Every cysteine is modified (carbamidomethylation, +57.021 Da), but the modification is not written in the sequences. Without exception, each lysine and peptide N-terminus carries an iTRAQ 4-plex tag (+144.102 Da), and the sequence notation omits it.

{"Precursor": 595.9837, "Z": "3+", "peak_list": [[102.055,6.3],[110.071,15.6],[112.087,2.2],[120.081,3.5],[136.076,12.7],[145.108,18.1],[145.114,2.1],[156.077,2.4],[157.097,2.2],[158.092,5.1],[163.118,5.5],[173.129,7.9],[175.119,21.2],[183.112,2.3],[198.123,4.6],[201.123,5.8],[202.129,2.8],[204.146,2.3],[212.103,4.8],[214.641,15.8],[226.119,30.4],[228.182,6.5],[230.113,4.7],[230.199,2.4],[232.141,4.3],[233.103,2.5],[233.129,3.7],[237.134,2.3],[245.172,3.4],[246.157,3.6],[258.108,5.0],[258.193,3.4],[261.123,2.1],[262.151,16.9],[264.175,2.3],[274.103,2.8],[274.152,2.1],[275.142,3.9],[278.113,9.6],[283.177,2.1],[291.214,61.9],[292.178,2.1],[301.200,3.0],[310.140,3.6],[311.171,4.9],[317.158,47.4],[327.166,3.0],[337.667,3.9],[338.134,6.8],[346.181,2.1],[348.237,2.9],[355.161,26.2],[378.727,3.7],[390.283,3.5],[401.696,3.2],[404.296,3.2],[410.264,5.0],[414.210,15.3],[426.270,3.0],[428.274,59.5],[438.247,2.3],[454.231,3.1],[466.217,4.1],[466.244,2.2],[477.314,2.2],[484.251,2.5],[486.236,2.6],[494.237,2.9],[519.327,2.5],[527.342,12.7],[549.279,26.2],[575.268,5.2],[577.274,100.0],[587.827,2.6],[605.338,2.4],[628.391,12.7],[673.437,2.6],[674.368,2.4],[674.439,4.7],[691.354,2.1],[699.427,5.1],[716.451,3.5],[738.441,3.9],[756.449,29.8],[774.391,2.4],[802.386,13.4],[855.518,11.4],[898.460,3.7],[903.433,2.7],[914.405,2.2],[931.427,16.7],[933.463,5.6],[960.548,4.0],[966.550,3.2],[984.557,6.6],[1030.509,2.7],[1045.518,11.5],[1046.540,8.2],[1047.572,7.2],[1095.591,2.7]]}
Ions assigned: [(291.214, "y1"), (428.274, "y2"), (214.641, "y2²⁺"), (527.342, "y3"), (264.175, "y3²⁺"), (628.391, "y4"), (699.427, "y5"), (756.449, "y6"), (378.727, "y6²⁺"), (855.518, "y7"), (984.557, "y8"), (605.338, "y10²⁺"), (202.129, "b1"), (317.158, "b2"), (414.210, "b3"), (577.274, "b4"), (802.386, "b6"), (931.427, "b7"), (410.264, "y2-H2O"), (738.441, "y6-H2O"), (966.550, "y8-H2O"), (1095.591, "y9-NH3"), (914.405, "b7-NH3"), (549.279, "a4"), (774.391, "a6"), (903.433, "a7"), (157.097, "VG internal"), (173.129, "TV-CO internal"), (183.112, "TV-H2O internal"), (198.123, "PQ-CO internal"), (201.123, "TV internal"), (212.103, "GAT-H2O internal"), (226.119, "PQ internal"), (230.113, "GAT internal"), (233.129, "PY-CO internal"), (237.134, "VH internal"), (258.108, "QE internal"), (261.123, "PY internal"), (355.161, "PQE internal"), (454.231, "PQEV internal"), (486.236, "PYPQ internal"), (102.055, "Imm-E"), (110.071, "Imm-H"), (136.076, "Imm-Y"), (145.108, "whole tag")]
Sequence: GDPYPQEVGATVHK (confident, 99%)
Elemental formula: C74[13C]6H124N20[15N]2O24
Error: -0.5 ppm
Matched intensity: 73%
From protein: Ferrochelatase, mitochondrial (Fech, P22315)
Residues whose order the peaks leave open: P5-Q6

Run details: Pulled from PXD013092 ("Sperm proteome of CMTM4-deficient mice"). Derived from Mus musculus. Sample conditions: material: sperm; itraq mix: Cmtm4 knockout and wild type. Digested with trypsin. Source instrument: Q Exactive.